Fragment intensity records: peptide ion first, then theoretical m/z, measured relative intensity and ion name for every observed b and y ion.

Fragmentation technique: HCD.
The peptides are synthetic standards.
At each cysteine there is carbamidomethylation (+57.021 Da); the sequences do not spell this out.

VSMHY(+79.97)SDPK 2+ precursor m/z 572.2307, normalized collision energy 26
147.113|4.0 [y1]
244.166|93.0 [y2]
455.207|3.0 [b4]
479.180|2.0 [y7++]
522.696|3.0 [y8++]
689.254|1.0 [y5]
698.237|4.0 [b5]
826.313|1.0 [y6]
900.296|100.0 [b7]

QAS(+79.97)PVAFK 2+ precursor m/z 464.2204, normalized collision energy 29
147.113|62.0 [y1]
200.103|8.0 [b2]
281.173|9.0 [y5++]
294.181|59.0 [y2]
365.218|100.0 [y3]
367.101|6.0 [b3]
464.287|41.0 [y4]
561.340|50.0 [y5]
728.338|10.0 [y6]
799.375|5.0 [y7]

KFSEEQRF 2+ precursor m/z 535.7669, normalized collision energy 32
166.086|4.0 [y1]
276.171|7.0 [b2]
322.187|2.0 [y2]
450.246|12.0 [y3]
453.227|3.0 [b7++]
579.289|12.0 [y4]
708.331|8.0 [y5]
795.363|100.0 [y6]
942.432|83.0 [y7]

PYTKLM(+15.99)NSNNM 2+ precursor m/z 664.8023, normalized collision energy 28
150.058|17.0 [y1]
261.123|72.0 [b2]
264.101|52.0 [y2]
362.171|27.0 [b3]
378.144|16.0 [y3]
465.176|7.0 [y4]
476.234|11.0 [b8++]
490.266|22.0 [b4]
533.255|31.0 [b9++]
579.219|13.0 [y5]
590.277|100.0 [b10++]
603.350|25.0 [b5]
616.276|5.0 [y10++]
726.255|10.0 [y6]
750.385|32.0 [b6]
839.339|6.0 [y7]
864.428|20.0 [b7]
951.460|16.0 [b8]
967.434|8.0 [y8]
1065.503|34.0 [b9]
1068.481|60.0 [y9]
1179.546|5.0 [b10]
1231.545|21.0 [y10]

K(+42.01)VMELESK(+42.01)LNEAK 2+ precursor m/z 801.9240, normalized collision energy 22
147.113|8.0 [y1]
218.150|10.0 [y2]
270.181|65.0 [b2]
347.193|5.0 [y3]
401.222|22.0 [b3]
461.235|17.0 [y4]
530.264|21.0 [b4]
574.320|16.0 [y5]
643.348|16.0 [b5]
667.337|14.0 [y11++]
744.425|11.0 [y6]
772.391|13.0 [b6]
831.457|36.0 [y7]
859.423|2.0 [b7]
960.500|44.0 [y8]
1029.529|9.0 [b8]
1073.584|31.0 [y9]
1142.613|9.0 [b9]
1202.626|33.0 [y10]
1333.667|100.0 [y11]
1385.698|7.0 [b11]
1432.735|6.0 [y12]

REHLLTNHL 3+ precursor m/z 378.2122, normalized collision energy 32
132.102|13.0 [y1]
212.109|16.0 [b3++]
268.651|8.0 [b4++]
269.161|30.0 [y2]
286.151|22.0 [b2]
299.171|3.0 [y5++]
325.193|2.0 [b5++]
375.716|3.0 [b6++]
383.204|6.0 [y3]
423.210|100.0 [b3]
432.738|3.0 [b7++]
484.251|14.0 [y4]
536.294|26.0 [b4]
597.336|9.0 [y5]
649.378|5.0 [b5]
750.426|3.0 [b6]
864.469|7.0 [b7]

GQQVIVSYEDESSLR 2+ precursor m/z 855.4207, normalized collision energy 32
175.119|16.0 [y1]
186.087|31.0 [b2]
288.203|1.0 [y2]
314.146|68.0 [b3]
375.235|2.0 [y3]
413.214|39.0 [b4]
462.267|13.0 [y4]
526.298|10.0 [b5]
591.310|31.0 [y5]
625.367|4.0 [b6]
706.337|17.0 [y6]
835.379|17.0 [y7]
998.443|29.0 [y8]
1085.475|100.0 [y9]
1184.543|99.0 [y10]
1297.627|80.0 [y11]
1396.695|25.0 [y12]
1524.754|5.0 [y13]

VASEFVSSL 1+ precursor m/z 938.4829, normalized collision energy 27
171.113|2.0 [b2]
219.134|2.0 [y2]
258.145|4.0 [b3]
306.166|7.0 [y3]
387.187|16.0 [b4]
405.234|6.0 [y4]
534.256|100.0 [b5]
552.303|13.0 [y5]
633.324|64.0 [b6]
681.345|3.0 [y6]
720.356|17.0 [b7]
768.377|5.0 [y7]
807.388|10.0 [b8]

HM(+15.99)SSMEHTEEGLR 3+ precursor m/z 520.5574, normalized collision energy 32
175.119|23.4 [y1]
285.102|17.2 [b2]
345.224|21.9 [y3]
421.212|35.9 [y7++]
428.657|23.4 [b7++]
474.267|26.6 [y4]
479.181|10.9 [b8++]
485.733|3.1 [y8++]
543.703|3.1 [b9++]
551.253|4.7 [y9++]
590.206|7.8 [b5]
594.769|12.5 [y10++]
603.310|48.4 [y5]
636.735|7.8 [b11++]
638.285|35.9 [y11++]
704.357|100.0 [y6]
711.803|20.3 [y12++]
719.249|40.6 [b6]
841.416|25.0 [y7]
970.459|9.4 [y8]

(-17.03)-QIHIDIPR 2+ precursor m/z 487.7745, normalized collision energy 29
175.119|7.0 [y1]
272.172|32.0 [y2]
362.182|94.0 [b3]
375.716|100.0 [y6++]
385.256|41.0 [y3]
432.259|2.0 [y7++]
475.266|15.0 [b4]
500.283|69.0 [y4]
590.293|20.0 [b5]
613.367|40.0 [y5]
703.377|5.0 [b6]
750.426|2.0 [y6]

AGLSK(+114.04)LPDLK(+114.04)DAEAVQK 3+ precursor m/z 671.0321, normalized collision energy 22
129.066|3.0 [b2]
147.113|6.0 [y1]
242.150|10.0 [b3]
275.171|6.0 [y2]
329.182|6.0 [b4]
374.240|2.0 [y3]
445.277|6.0 [y4]
501.764|16.0 [y8++]
558.306|22.0 [y9++]
571.320|13.0 [b5]
574.320|4.0 [y5]
615.820|3.0 [y10++]
626.356|16.0 [b10++]
645.357|12.0 [y6]
664.346|100.0 [y11++]
683.870|8.0 [b11++]
684.404|45.0 [b6]
719.388|2.0 [b12++]
720.888|35.0 [y12++]
760.384|32.0 [y7]
781.457|2.0 [b7]
783.910|3.0 [b13++]
819.428|4.0 [b14++]
841.957|30.0 [y13++]
868.963|7.0 [b15++]
885.473|74.0 [y14++]
896.484|10.0 [b8]
932.992|6.0 [b16++]
942.015|7.0 [y15++]
970.526|5.0 [y16++]
1002.521|6.0 [y8]
1009.568|6.0 [b9]
1327.685|5.0 [y11]

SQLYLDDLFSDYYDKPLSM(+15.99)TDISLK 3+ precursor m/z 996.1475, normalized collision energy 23
216.098|100.0 [b2]
329.182|61.5 [b3]
460.313|7.7 [y4]
492.245|23.1 [b4]
605.329|7.7 [b5]
845.424|7.7 [y14++]
902.937|3.8 [y15++]
910.455|7.7 [y8]
946.453|19.2 [y16++]
1019.988|26.9 [y17++]
1076.530|7.7 [y18++]
1120.592|11.5 [y10]
1134.043|15.4 [y19++]
1191.557|61.5 [y20++]
1248.099|65.4 [y21++]
1329.630|73.1 [y22++]
1386.172|50.0 [y23++]

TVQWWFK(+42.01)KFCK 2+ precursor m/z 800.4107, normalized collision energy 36
147.113|21.0 [y1]
201.123|84.0 [b2]
307.143|71.0 [y2]
329.182|93.0 [b3]
454.212|65.0 [y3]
515.261|19.0 [b4]
543.284|11.0 [y7++]
582.307|94.0 [y4]
752.412|76.0 [y5]
899.481|100.0 [y6]
1085.560|92.0 [y7]
1271.639|43.0 [y8]
1399.698|12.0 [y9]

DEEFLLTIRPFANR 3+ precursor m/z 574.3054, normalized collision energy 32
175.119|5.0 [y1]
245.077|37.0 [b2]
374.119|16.0 [b3]
380.714|3.0 [y6++]
437.256|6.0 [y7++]
487.780|28.0 [y8++]
521.188|4.0 [b4]
544.322|56.0 [y9++]
600.864|63.0 [y10++]
604.320|13.0 [y5]
674.398|95.0 [y11++]
738.920|100.0 [y12++]
803.441|1.0 [y13++]
873.505|1.0 [y7]